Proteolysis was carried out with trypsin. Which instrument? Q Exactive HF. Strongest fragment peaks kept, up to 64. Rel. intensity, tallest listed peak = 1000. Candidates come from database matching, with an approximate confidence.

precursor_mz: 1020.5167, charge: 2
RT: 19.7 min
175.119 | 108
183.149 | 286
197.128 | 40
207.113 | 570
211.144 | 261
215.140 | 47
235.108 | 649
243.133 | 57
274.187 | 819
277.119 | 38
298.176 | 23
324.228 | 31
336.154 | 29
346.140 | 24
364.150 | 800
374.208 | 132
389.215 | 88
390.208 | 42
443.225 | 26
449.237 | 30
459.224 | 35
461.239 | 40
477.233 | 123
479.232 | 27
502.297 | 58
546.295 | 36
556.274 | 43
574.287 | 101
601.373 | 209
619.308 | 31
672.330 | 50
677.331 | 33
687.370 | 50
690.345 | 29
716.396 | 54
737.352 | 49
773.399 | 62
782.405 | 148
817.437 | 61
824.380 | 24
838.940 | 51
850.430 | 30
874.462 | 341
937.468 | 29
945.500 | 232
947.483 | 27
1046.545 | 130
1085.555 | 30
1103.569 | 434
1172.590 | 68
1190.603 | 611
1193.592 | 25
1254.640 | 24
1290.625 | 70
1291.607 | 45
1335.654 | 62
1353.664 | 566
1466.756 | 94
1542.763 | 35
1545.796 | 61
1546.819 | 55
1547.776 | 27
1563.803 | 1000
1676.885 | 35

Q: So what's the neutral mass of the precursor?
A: From (m/z − 1.00728) × 2 we get 2039.019 Da.

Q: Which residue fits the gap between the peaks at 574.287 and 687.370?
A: A difference of 113.083 is observed; it matches leucine or isoleucine (L/I), residue mass 113.084.

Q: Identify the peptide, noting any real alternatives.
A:
1) SFELPIYSGTAGTDVIDVR (0.99)

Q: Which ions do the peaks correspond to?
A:
- y15+, 1563.803
- y2+, 274.187
- b3+, 364.150
- b2+, 235.108
- y12+, 1190.603
- a2+, 207.113
- y13+, 1353.664
- y11+, 1103.569
- y8+, 874.462
- int. LP-CO, 183.149
- int. LP, 211.144
- y9+, 945.500
- y5+, 601.373
- y15++, 782.405
- int. PIY, 374.208
- y10+, 1046.545
- b4+, 477.233
- y1+, 175.119
- b5+, 574.287
- y14+, 1466.756
- y3+, 389.215
- y12-H2O+, 1172.590
- y13-H2O+, 1335.654
- y15-H2O++, 773.399
- y15-H2O+, 1545.796
- y7+, 817.437
- y4+, 502.297
- int. EL, 243.133
- y6+, 716.396
- y16++, 838.940
- b6+, 687.370
- int. EL-CO, 215.140
- b5-H2O+, 556.274
- int. PIYS, 461.239
- int. FE, 277.119
- a5+, 546.295
- y16+, 1676.885
- b4-H2O+, 459.224
- y13++, 677.331
- int. PIYSGT, 619.308
- int. LPI, 324.228
- y11-H2O+, 1085.555
- a4+, 449.237
- b7+, 850.430
- a3+, 336.154
- b8+, 937.468
- b3-H2O+, 346.140

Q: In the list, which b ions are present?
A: b2, b3, b4, b5, b6, b7 and b8.

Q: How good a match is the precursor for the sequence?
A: Calc. m/z 1020.5178, error -1.1 ppm.

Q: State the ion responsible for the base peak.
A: The peak at m/z 1563.803 comes from y15+, that is, the last 15 residues (PIYSGTAGTDVIDVR), charge 1+.